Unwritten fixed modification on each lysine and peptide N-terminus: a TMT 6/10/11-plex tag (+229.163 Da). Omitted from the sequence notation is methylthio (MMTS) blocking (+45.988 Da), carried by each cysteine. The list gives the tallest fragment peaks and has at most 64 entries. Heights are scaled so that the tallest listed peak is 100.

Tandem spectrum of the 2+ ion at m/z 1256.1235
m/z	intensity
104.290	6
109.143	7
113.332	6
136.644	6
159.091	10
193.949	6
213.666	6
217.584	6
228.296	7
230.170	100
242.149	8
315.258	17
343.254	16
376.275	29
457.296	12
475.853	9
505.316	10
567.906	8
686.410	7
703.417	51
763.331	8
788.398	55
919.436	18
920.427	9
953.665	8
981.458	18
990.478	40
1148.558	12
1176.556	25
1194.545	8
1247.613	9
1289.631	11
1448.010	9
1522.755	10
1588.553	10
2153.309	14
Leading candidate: IGGSEDMAWLQICEPTEK - 99%
Modified residues: only the fixed ones | Elemental formula: C103[13C]8H177N23[15N]2O34S3 | Mass error: +2.5 ppm | Matched intensity: 75% | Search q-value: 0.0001 | Protein match: Myomesin 2 (MYOM2, G1T4T6) | Position in protein: 1229-1246 | Taxon: Oryctolagus cuniculus | Precursor neutral mass: 2510.232 Da | Order not shown by the fragments: S4-D6, Q11-I12, C13-E14, P15-T16
Peak identities:
159.09	Imm-W
230.17	tag ion
242.15	int. LQ
315.26	a1+
343.25	b1+
376.28	y1+
457.30	b3+
505.32	y2+
703.42	y4+
788.40	b6+
919.44	b7+
981.46	y6+
990.48	b8+
1148.56	a9+
1176.56	b9+
1247.61	p-NH3++
1289.63	b10+

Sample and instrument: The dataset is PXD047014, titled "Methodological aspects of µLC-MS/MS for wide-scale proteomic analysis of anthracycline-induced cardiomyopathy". The sample is from Oryctolagus cuniculus. Sample details: strain: New Zealand White; material: left ventricular myocardium; tmt channels: daunorubicin-treated and saline control, 3 animals each. The digesting enzyme was trypsin. Spectra were acquired by HCD fragmentation; the instrument was Q Exactive.